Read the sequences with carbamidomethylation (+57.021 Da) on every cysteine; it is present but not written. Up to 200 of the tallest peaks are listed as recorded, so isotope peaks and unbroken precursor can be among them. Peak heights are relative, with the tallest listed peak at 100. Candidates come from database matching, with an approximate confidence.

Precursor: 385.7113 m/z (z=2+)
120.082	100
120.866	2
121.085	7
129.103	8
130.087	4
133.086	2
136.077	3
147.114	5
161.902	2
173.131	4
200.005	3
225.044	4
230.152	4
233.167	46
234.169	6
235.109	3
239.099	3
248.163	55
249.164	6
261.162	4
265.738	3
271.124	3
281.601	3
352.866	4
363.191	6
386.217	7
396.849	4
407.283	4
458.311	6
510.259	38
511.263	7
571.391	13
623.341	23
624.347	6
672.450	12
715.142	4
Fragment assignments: 120.08 [immonium F]; 121.09 [immonium F 13C]; 129.10 [y1-H2O]; 130.09 [y1-NH3]; 147.11 [y1]; 230.15 [y2-H2O]; 233.17 [a2]; 234.17 [a2 13C]; 248.16 [y2]; 249.16 [y2 13C]; 261.16 [b2]; 363.19 [y3]; 510.26 [y4]; 511.26 [y4 13C]; 623.34 [y5]; 624.35 [y5 13C]
Matches:
* FLFDTK 0.99
Modifications: none
Monoisotopic mass: 769.4010 Da
Measured neutral mass: 769.408 Da

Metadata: Derived from Homo sapiens. Frag. method: HCD.